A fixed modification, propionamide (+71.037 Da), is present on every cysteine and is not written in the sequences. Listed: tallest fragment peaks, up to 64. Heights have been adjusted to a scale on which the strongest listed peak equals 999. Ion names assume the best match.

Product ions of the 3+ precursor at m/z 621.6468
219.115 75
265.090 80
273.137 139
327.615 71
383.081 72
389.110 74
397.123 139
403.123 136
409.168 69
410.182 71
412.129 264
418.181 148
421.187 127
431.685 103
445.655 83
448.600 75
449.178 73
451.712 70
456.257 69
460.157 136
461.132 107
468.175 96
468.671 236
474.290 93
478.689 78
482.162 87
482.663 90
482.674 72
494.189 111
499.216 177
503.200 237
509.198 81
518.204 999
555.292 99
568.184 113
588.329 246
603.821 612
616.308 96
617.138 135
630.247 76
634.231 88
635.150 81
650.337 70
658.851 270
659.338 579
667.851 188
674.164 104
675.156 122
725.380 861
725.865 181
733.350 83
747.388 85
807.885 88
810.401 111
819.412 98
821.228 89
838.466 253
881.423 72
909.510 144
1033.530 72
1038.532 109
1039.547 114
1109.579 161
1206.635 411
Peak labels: 588.329 -> y4, 725.380 -> y5 +H, 838.466 -> y6 +I, 909.510 -> y7 +A, 1038.532 -> y8 +E, 1109.579 -> y9 +A, 555.292 -> y9^2, 1206.635 -> y10 +P, 603.821 -> y10^2, 667.851 -> y11^2 +Q, 658.851 -> y11-H2O^2, 659.338 -> y11-NH3^2
Peptide: INWDQPAEAIHNWIR - 99%
Modified residues: none
Calculated mass: 1861.9224 Da
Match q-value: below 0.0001
Source protein: Cytosolic 10-formyltetrahydrofolate dehydrogenase (ALDH1L1, O75891)
Location: 211-225
Taxon: Homo sapiens
Measured neutral mass: 1861.919 Da
Stretches of unproven order: I1-D4, N12-R15

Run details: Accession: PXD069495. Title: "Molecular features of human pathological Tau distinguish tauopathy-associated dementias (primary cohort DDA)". The sample was obtained from Homo sapiens. Experimental condition: material: cerebral cortex; clinical group: chronic traumatic encephalopathy; extract: sarkosyl-insoluble fraction. Peptides were generated by digestion with trypsin. The spectra were recorded on timsTOF Pro.